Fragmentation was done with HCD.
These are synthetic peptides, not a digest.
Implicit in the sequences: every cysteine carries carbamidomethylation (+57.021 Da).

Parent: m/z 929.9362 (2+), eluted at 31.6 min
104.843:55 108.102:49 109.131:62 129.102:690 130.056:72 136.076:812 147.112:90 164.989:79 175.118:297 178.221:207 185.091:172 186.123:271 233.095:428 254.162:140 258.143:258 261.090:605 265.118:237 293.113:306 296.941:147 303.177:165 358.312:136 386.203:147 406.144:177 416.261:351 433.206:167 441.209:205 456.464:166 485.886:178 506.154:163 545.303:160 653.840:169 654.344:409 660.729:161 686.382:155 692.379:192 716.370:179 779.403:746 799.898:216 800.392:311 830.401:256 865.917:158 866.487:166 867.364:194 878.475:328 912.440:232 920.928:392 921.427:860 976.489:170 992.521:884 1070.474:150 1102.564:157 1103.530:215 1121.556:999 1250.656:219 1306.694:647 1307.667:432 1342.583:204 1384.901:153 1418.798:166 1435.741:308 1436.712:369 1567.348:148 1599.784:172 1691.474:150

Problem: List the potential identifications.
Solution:
- EMYEGKENVSFELQR [almost certain]

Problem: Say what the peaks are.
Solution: 136.076 imm Y, 175.118 y_1, 186.123 internal GK, 233.095 a_2, 258.143 internal KE, 261.090 b_2, 265.118 internal YE-CO, 293.113 internal YE, 303.177 y_2, 406.144 b_3-H2O, 416.261 y_3, 545.303 y_4, 653.840 y_11++, 692.379 y_5, 779.403 y_6, 799.898 y_13++, 867.364 b_7, 878.475 y_7, 920.928 precursor-H2O++, 921.427 precursor-NH3++, 992.521 y_8, 1121.556 y_9

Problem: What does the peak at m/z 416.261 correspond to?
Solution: Assignment for m/z 416.261: y_3, i.e. the last 3 residues (LQR), charge 1+.

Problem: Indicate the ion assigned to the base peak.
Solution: m/z 1121.556 is labelled y_9, which refers to the last 9 residues (ENVSFELQR), charge 1+.